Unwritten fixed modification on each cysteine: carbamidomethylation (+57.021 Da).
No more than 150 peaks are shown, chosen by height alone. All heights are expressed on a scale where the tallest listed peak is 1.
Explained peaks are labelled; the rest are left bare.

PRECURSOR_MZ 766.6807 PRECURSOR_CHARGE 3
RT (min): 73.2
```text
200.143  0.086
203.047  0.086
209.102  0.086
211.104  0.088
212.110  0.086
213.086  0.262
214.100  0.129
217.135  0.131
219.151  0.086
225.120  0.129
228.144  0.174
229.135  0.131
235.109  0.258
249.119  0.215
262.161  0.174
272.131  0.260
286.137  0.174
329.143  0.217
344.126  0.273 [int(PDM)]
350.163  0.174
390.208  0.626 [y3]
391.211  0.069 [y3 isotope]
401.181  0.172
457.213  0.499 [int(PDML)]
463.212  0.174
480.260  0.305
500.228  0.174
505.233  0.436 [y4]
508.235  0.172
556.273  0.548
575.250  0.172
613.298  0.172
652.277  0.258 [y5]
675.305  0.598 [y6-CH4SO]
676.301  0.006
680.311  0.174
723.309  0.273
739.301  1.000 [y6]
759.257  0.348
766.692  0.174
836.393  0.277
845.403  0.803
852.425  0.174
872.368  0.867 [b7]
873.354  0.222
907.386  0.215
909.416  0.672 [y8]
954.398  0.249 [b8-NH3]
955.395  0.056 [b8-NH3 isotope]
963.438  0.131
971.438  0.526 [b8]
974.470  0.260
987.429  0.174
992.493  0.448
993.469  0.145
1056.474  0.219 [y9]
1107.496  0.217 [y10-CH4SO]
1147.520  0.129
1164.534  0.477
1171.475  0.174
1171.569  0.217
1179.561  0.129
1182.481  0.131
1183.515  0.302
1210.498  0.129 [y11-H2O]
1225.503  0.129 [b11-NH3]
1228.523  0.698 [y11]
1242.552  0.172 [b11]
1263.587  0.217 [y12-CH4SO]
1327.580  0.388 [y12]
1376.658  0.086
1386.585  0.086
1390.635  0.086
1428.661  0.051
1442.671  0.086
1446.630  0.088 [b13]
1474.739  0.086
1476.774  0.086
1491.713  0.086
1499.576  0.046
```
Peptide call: WNDPDMLVVGDFGLSM(ox)DQSR
Assignment confidence: almost certain
Modified residues: oxidation on M16 | Molecular formula: C98H148N26O34S2 | Calculated mass: 2297.0093 Da | Error: +4.8 ppm | Share of listed intensity explained: 43% | Protein's organism: Oncorhynchus mykiss | Observed mass: 2297.020 Da | Order taken from the database: W1-L7, G10-D11, Q18-R20

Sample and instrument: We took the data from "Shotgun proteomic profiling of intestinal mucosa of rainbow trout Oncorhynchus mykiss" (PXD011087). The sample analysed here came from Oncorhynchus mykiss. Experimental condition: material: posterior intestinal mucosa; treatment: Yersinia ruckeri biotype 2 (A7959-11) bath exposure; time: 3 days post exposure; extract: FASP tryptic digest. The digest was prepared with trypsin. Instrument = TripleTOF 5600.